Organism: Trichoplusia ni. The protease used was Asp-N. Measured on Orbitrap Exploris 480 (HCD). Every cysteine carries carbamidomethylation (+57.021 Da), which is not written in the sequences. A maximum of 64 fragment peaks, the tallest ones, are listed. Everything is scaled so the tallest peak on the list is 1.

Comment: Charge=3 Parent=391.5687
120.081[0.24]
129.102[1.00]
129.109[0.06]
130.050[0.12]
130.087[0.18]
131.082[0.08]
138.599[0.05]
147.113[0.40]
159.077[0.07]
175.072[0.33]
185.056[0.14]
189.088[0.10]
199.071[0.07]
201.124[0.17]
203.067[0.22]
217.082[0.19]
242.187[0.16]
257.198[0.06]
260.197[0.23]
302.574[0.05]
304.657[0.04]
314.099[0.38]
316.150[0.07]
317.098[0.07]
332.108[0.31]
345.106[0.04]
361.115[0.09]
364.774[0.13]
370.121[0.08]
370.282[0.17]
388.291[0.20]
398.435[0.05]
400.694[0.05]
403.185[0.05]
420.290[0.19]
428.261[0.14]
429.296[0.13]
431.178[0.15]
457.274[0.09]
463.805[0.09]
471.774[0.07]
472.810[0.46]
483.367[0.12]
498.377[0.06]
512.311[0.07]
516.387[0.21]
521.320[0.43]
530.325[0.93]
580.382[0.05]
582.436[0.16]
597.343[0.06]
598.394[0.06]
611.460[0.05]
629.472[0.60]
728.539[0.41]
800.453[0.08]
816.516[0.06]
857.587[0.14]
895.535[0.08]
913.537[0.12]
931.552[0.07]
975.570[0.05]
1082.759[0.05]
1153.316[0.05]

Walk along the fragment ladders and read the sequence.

A precursor at m/z 391.5687 with charge 3+ means a neutral mass of 1171.684 Da.

From a start of water plus a proton (19.018), the y ions read from the C-terminal end:
y1 147.113: +128.095 = K
y2 260.197: +113.084 = L/I
y3 388.291: +128.094 = K
y4 516.387: +128.096 = K
y5 629.472: +113.085 = L/I
y6 728.539: +99.067 = V
y7 857.587: +129.048 = E
MH+ minus the last y ion: 315.10 = a gap that could be E + W

Result: {315.10}EVLKKLK, incomplete where a mass is shown. Read L as L or I.

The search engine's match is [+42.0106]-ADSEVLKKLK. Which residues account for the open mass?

[+42.0106]-ADS weighs 315.107, for the gap of 315.10.
The whole peptide comes to 1171.681 Da, against 1171.684 measured.

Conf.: 99%
Peak annotations: {"y1+": 147.113, "y2+": 260.197, "y3+": 388.291, "y4+": 516.387, "y5+": 629.472, "y6+": 728.539, "y6++": 364.774, "y7+": 857.587, "y7++": 429.296, "y8++": 472.810, "y9++": 530.325, "y1-H2O+": 129.102, "y1-NH3+": 130.087, "y2-H2O+": 242.187, "y3-H2O+": 370.282, "y4-H2O+": 498.377, "y7-H2O++": 420.290, "y8-H2O++": 463.805, "y9-H2O++": 521.320, "int(DS-CO)": 175.072, "int(DS-H2O)": 185.056, "int(SE-CO)": 189.088, "int(SE-H2O)": 199.071, "int(DS)": 203.067, "int(SE)": 217.082, "int(KK)": 257.198, "int(DSE-H2O)": 314.099, "int(SEV)": 316.150, "int(DSE)": 332.108, "int(DSEV)": 431.178, "int(LKKL)": 483.367}